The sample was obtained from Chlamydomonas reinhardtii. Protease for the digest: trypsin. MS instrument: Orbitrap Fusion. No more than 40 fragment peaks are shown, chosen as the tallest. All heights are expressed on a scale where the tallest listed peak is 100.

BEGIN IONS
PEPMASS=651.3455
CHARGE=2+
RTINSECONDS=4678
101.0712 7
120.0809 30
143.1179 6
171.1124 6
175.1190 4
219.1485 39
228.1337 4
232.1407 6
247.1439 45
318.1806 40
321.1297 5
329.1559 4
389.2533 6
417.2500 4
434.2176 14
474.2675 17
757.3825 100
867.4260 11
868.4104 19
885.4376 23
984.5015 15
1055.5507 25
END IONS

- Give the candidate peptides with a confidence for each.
  FVAVQPADLEGR (99%)

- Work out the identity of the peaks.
  * 101.0712 = imm(Q)
* 120.0809 = imm(F)
* 143.1179 = int VA-CO
* 171.1124 = int VA
* 175.1190 = y1
* 219.1485 = a2
* 228.1337 = int VQ
* 232.1407 = y2
* 247.1439 = b2
* 318.1806 = b3
* 389.2533 = a4
* 417.2500 = b4
* 434.2176 = y8-H2O²⁺
* 474.2675 = y4
* 757.3825 = y7
* 867.4260 = y8-H2O
* 868.4104 = y8-NH3
* 885.4376 = y8
* 984.5015 = y9
* 1055.5507 = y10

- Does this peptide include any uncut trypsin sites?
  No missed sites.

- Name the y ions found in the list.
  y1, y2, y4, y7, y8, y9 and y10.